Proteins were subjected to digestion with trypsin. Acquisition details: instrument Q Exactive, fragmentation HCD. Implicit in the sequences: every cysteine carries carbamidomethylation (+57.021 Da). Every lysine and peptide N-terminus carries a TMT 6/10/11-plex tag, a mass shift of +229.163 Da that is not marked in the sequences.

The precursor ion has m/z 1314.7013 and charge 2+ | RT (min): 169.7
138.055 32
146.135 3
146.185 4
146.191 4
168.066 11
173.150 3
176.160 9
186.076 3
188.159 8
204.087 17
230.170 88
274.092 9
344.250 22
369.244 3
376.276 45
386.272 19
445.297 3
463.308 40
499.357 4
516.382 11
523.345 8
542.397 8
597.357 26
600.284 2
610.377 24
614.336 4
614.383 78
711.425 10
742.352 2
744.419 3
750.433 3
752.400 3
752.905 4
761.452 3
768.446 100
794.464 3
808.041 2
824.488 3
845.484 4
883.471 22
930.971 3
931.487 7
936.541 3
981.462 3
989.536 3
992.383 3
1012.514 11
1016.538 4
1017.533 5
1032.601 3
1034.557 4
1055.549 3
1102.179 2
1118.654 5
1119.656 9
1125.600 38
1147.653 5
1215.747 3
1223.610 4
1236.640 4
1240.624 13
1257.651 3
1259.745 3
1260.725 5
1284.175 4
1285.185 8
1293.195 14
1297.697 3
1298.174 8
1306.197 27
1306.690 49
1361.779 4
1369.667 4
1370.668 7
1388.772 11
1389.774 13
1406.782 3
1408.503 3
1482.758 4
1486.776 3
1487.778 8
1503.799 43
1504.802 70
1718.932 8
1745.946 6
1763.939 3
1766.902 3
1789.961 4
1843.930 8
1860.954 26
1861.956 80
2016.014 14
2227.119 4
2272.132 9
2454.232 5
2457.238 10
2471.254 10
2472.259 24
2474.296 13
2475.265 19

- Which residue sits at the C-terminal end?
  K = lysine.

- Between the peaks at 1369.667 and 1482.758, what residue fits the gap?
  The gap is 113.091, which matches leucine or isoleucine (L/I), residue mass 113.084.

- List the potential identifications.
  1. RLDFTGNLIEDIEDGTFSK (confidence 99%)

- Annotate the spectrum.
  m/z 230.170: cleaved tag
m/z 376.276: y1
m/z 386.272: b1
m/z 445.297: y2-H2O
m/z 463.308: y2
m/z 499.357: b2
m/z 597.357: b3-NH3
m/z 610.377: y3
m/z 614.383: b3
m/z 711.425: y4
m/z 744.419: b4-NH3
m/z 750.433: y5-H2O
m/z 752.400: b11++
m/z 752.905: b11++ 13C
m/z 761.452: b4
m/z 768.446: y5
m/z 883.471: y6
m/z 930.971: b14++
m/z 1012.514: y7
m/z 1016.538: b7-NH3
m/z 1017.533: b7-NH3 13C
m/z 1125.600: y8
m/z 1223.610: y9-NH3
m/z 1240.624: y9
m/z 1306.197: precursor-NH3++
m/z 1306.690: precursor-NH3++ 13C
m/z 1369.667: y10
m/z 1388.772: b10
m/z 1389.774: b10 13C
m/z 1482.758: y11
m/z 1486.776: b11-NH3
m/z 1503.799: b11
m/z 1504.802: b11 13C
m/z 1745.946: b13
m/z 1766.902: y14
m/z 1843.930: b14-NH3
m/z 1860.954: b14